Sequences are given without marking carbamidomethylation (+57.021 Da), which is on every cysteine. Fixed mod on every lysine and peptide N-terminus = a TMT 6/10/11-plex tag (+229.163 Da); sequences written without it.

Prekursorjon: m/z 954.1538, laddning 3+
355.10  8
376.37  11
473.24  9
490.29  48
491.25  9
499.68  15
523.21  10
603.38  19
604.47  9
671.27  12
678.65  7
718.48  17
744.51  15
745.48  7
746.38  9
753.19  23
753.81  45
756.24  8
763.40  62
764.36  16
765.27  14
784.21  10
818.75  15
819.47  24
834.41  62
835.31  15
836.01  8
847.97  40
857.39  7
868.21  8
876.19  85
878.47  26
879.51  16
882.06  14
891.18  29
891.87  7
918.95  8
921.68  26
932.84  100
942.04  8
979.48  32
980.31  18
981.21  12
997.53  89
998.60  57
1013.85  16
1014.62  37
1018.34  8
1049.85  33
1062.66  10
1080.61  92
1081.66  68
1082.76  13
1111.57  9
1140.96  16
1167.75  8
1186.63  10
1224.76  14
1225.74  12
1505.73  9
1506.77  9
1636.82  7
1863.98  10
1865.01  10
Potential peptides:
1. FLCDITTPQEAMGGIYACLNK, probability 99%
Elemental formula: C120[13C]8H204N28[15N]2O37S3; Cleavages seen: 12 of 20; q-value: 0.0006; Precursor neutral mass: 2859.440 Da; Termini: one end was not made by the enzyme
Explained peaks:
376.37: y1
603.38: y3
763.40: y4
834.41: y5
997.53: y6
1167.75: y8
1224.76: y9
678.65: y10++
891.18: y14++
878.47: b5
979.48: b6
1080.61: b7
1505.73: b11
753.81: b11++
1636.82: b12
818.75: b12++
876.19: b14++
1863.98: b15
932.84: b15++
1013.85: b16++
1049.85: b17++
746.38: y4-NH3
882.06: y14-H2O++
744.51: b11-H2O++
473.24: y2-NH3 or b2-NH3
490.29: y2 or b2
604.47: y3 isotope
764.36: y4 isotope
835.31: y5 isotope
879.51: b5 isotope
980.31: b6 isotope
998.60: y6 isotope
1081.66: b7 isotope
1225.74: y9 isotope
1506.77: b11 isotope
1865.01: b15 isotope

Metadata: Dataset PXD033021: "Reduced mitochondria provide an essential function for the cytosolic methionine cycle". Biological source: Paratrimastix pyriformis. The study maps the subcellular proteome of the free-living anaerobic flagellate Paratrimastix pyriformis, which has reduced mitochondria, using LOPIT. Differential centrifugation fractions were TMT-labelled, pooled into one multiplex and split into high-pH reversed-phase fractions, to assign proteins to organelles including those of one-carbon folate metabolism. The sample: material: cells; tmt channels: differential centrifugation subcellular fractions (LOPIT). The proteins had been digested by trypsin. The peptide ions were fragmented by CID; the mass spectrometer was Orbitrap Fusion. Fragments were measured at unit resolution, so match them within 0.5 m/z.